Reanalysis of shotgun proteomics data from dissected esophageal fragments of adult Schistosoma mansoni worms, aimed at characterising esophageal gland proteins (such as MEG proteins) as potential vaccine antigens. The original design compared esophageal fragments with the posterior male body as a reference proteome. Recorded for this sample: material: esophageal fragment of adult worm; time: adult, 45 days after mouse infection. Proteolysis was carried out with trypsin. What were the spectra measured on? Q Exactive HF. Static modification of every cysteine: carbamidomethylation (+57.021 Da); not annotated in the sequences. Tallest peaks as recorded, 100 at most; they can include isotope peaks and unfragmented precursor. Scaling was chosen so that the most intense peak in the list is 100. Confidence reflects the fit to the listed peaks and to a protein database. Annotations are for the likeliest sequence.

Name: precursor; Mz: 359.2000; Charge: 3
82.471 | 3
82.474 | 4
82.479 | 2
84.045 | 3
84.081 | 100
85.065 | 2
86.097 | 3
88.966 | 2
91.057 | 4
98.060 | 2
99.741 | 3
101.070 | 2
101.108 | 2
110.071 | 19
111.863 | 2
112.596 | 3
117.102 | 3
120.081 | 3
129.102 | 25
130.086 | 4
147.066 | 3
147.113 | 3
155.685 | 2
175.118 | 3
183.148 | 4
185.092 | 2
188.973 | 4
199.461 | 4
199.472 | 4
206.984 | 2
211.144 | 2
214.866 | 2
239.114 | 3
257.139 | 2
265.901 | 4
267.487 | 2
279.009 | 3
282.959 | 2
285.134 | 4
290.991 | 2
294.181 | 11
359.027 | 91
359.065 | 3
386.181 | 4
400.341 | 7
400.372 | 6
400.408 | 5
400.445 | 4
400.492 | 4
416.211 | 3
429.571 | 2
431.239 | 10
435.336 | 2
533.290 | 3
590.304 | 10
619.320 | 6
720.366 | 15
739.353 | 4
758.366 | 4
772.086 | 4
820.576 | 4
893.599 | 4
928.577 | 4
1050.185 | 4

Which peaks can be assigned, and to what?
y1 +K = 147.11 | y2 +F = 294.18 | y3 +H = 431.24 | y5 +ST = 619.32 | y6 +T = 720.37 | y1-H2O = 129.10 | y1-NH3 = 130.09 | b2-NH3 = 211.14 | a1 = 101.11 | internal THF = 386.18 | internal VQTS = 416.21 | imm. Q-NH3 = 84.05 | imm. K-NH3 = 84.08 | imm. Q = 101.07 | imm. H = 110.07 | imm. F = 120.08

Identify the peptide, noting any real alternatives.
KVQTSTHFK
Posterior probability: 99%
Lower-ranked matches: none in contention